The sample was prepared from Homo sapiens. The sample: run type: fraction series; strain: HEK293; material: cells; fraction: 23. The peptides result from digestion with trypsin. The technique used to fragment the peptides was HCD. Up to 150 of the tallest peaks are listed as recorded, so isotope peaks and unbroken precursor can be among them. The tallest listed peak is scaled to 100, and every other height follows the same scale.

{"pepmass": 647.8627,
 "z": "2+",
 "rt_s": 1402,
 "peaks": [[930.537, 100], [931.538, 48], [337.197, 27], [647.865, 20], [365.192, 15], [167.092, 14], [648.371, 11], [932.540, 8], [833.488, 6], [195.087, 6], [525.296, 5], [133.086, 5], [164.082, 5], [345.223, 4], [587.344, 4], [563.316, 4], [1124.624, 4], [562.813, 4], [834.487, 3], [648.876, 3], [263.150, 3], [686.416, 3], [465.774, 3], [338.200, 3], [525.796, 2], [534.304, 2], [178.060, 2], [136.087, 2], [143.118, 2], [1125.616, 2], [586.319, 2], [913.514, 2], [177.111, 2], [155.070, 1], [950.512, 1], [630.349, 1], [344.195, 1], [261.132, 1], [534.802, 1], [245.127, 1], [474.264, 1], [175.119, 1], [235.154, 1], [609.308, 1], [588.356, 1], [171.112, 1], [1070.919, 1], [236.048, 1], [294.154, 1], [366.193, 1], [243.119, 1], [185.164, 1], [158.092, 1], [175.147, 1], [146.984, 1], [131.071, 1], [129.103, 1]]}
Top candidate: AVGHPFVIQ[+0.9840]LGR
Est. probability: 99%
Other candidates: none
Modified residues: deamidation on Q9 | Elemental formula: C60H95N17O15 | Protein: Exportin-1 (XPO1, O14980) | Location: 701-712 | Residues whose order the peaks leave open: A1-V2, L10-G11
Ion assignments: 175.119 [y1 +R]; 345.223 [y3 +LG]; 474.264 [y4 +Q[+0.9840]]; 587.344 [y5 +I]; 686.416 [y6 +V]; 833.488 [y7 +F]; 930.537 [y8 +P]; 465.774 [y8++]; 534.304 [y9++ +H]; 1124.624 [y10 +G]; 562.813 [y10++]; 171.112 [b2 +AV]; 365.192 [b4 +GH]; 609.308 [b6 +PF]; 950.512 [b9 +VIQ[+0.9840]]; 158.092 [y1-NH3]; 913.514 [y8-NH3]; 143.118 [a2]; 337.197 [a4]; 647.865 [parent++]; 167.092 [int GH-CO]; 195.087 [int GH]; 245.127 [int PF]; 294.154 [int VGH]; 344.195 [int PFV]; 586.319 [int PFVIQ[+0.9840]]; 338.200 [a4 isotope]; 366.193 [b4 isotope]; 534.802 [y9++ isotope]; 563.316 [y10++ isotope]; 648.371 [parent++ isotope]; 648.876 [parent++ 2nd isotope]; 834.487 [y7 isotope]; 931.538 [y8 isotope]; 932.540 [y8 2nd isotope]